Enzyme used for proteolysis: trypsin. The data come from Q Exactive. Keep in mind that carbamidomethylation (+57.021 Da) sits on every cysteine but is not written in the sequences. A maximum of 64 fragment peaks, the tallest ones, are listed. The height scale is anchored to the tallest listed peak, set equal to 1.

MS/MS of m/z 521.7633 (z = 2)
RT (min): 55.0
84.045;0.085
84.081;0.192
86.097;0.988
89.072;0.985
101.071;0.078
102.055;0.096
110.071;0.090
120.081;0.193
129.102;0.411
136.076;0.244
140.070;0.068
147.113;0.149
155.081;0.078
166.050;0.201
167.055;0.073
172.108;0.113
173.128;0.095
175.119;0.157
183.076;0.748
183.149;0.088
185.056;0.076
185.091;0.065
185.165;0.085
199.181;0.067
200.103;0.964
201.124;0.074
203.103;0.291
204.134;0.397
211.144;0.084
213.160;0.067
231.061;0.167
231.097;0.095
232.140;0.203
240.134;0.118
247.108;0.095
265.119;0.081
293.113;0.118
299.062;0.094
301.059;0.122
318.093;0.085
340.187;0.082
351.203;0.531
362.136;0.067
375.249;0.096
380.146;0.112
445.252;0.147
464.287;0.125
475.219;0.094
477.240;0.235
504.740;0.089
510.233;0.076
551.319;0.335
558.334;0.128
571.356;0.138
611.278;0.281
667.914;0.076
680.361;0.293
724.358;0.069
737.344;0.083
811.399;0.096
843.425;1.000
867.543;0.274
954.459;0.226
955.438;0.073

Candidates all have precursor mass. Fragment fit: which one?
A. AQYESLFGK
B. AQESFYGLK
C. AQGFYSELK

It is A, AQYESLFGK. Matching b and y ions: 8 for A, 3 for B and 3 for C.

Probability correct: 99%
Peaks accounted for:
immonium E-H2O 84.045
immonium K-NH3 84.081
immonium L/I 86.097
immonium Q 101.071
immonium E 102.055
immonium F 120.081
y1-H2O 129.102
immonium Y 136.076
y1 147.113
a2 172.108
internal SL-CO 173.128
b2-NH3 183.076
b2 200.103
internal SL 201.124
y2 204.134
internal YE-CO 265.119
internal YE 293.113
y3 351.203
internal YES-H2O 362.136
internal YES 380.146
y4 464.287
y8-H2O++ 477.240
y5 551.319
y6 680.361
y7 843.425
y8-NH3 954.459